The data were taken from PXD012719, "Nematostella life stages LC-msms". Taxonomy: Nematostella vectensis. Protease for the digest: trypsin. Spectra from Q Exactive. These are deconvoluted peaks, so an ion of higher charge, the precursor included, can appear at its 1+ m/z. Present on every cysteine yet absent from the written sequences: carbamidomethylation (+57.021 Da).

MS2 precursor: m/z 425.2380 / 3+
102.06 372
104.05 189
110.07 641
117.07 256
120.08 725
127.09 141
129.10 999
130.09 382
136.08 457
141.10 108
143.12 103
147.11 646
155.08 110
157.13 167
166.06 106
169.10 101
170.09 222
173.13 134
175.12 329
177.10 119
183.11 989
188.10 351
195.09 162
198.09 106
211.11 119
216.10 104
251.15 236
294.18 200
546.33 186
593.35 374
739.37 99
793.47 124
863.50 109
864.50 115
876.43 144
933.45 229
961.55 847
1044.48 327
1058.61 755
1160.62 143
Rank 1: LHLFVKEEMK
Certainty: 0.60
Could also be: KIYTTRTDFK selected as M+1 (0.20)
Annotated peaks (best match): 147.11: y1 | 1160.62: y9 | 251.15: b2 | 129.10: y1-H2O | 130.09: y1-NH3 | 102.06: E immonium | 104.05: M immonium | 110.07: H immonium | 120.08: F immonium